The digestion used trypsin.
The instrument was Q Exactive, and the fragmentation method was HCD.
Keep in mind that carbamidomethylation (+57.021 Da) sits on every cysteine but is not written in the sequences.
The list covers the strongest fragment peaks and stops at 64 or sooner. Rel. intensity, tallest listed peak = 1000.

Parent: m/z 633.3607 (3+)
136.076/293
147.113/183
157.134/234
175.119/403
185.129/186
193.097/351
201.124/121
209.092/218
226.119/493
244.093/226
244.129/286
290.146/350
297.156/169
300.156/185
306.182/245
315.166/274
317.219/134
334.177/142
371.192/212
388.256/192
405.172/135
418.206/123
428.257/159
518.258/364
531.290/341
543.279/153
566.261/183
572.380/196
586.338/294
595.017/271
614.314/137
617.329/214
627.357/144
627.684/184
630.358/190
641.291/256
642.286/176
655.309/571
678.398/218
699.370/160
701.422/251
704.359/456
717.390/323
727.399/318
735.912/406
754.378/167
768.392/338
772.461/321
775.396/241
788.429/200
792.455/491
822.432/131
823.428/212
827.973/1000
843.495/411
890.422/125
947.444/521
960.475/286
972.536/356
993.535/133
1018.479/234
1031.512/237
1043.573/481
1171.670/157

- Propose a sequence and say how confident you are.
  DKALDAIKAEAAEAIAGLK 0.99

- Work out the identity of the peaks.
  147.113 y1, 157.134 internal-AL-CO, 185.129 internal-AL, 226.119 b2-H2O, 244.129 b2, 297.156 b3-H2O, 300.156 internal-ALD, 315.166 b3, 317.219 y3, 371.192 internal-ALDA, 388.256 y4, 543.279 b5, 572.380 y6, 586.338 y12^2+, 595.017 y18^3+, 614.314 b6, 627.357 prec-H2O^3+, 627.684 prec-NH3^3+, 678.398 y14^2+, 699.370 b14^2+, 701.422 y7, 727.399 b7, 735.912 y15^2+, 772.461 y8, 792.455 y16^2+, 827.973 y17^2+, 843.495 y9, 972.536 y10, 1043.573 y11, 1171.670 y12